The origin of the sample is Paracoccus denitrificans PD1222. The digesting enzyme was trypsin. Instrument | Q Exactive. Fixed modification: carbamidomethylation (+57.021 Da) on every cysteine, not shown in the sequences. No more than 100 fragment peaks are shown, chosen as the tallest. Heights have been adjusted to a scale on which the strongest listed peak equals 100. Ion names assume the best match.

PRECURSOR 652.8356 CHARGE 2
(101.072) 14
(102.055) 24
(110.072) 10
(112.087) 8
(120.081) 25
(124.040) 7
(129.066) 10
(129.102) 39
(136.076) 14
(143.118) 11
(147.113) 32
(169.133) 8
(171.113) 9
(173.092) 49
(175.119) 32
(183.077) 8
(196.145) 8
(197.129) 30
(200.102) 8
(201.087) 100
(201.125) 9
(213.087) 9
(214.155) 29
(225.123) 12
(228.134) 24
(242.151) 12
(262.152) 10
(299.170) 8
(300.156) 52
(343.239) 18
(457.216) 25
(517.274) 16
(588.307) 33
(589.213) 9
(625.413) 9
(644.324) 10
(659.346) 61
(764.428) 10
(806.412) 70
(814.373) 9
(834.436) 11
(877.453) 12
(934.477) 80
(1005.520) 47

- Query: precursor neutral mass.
  1303.657 Da, where the mass equals 2 times (m/z − 1.00728).

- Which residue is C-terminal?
  Arginine, R.

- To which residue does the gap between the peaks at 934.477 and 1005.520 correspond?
  The gap comes to 71.043. The residue that fits is alanine (A), residue mass 71.037.

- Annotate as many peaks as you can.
  y1 = 175.119, y5 = 517.274, y6 = 588.307, y7 = 659.346, y8 = 806.412, y9 = 877.453, y10 = 934.477, y11 = 1005.520, b2 = 201.087, b3 = 300.156, b2-H2O = 183.077, a2 = 173.092, precursor-NH3++ = 644.324, int. AG-CO = 101.072, int. AG = 129.066, int. VA-CO = 143.118, int. VA = 171.113, int. AGA = 200.102, int. VAG = 228.134, int. VAGA = 299.170, Imm-E = 102.055, Imm-R-NH3 = 112.087, Imm-F = 120.081

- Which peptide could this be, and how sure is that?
  AEVAGAFAASSPAR 99%

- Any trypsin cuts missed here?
  None present.

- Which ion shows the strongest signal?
  m/z 201.087 = b2; the first 2 residues (AE), charge 1+.

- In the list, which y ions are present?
  y1, y5, y6, y7, y8, y9, y10 and y11.